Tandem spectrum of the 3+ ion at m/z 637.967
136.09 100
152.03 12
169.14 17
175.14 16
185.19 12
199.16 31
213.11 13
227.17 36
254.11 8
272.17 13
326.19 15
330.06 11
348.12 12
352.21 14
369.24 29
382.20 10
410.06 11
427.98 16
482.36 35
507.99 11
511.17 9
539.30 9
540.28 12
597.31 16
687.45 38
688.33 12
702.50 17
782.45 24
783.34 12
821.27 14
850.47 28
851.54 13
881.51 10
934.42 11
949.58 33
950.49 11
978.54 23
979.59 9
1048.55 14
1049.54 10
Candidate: DPS[Phospho]PSQELPVGQDLPPR (confidence 65%); or DPSPS[Phospho]QELPVGQDLPPR (confidence 35%)
The site of the modification is ambiguous.
Fragment annotation for the leading candidate:
136.09 100 ?
152.03 12 ?
169.14 17 ?
175.14 16 y1
185.19 12 a2 or y3²⁺
199.16 31 ?
213.11 13 b2
227.17 36 ?
254.11 8 y2-H2O
272.17 13 y2
326.19 15 ?
330.06 11 ?
348.12 12 ?
352.21 14 y3-NH3
369.24 29 y3
382.20 10 ?
410.06 11 ?
427.98 16 ?
482.36 35 y4
507.99 11 ?
511.17 9 ?
539.30 9 ?
540.28 12 ?
597.31 16 y5
687.45 38 ?
688.33 12 ?
702.50 17 ?
782.45 24 y7
783.34 12 y7 13C
821.27 14 b7
850.47 28 y15²⁺
851.54 13 ?
881.51 10 y8
934.42 11 b8
949.58 33 ?
950.49 11 ?
978.54 23 y9
979.59 9 y9 13C
1048.55 14 ?
1049.54 10 ?

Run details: Taxon: Mus musculus. Instrument: Orbitrap Fusion Lumos. Fragment m/z values are accurate only to about 0.5.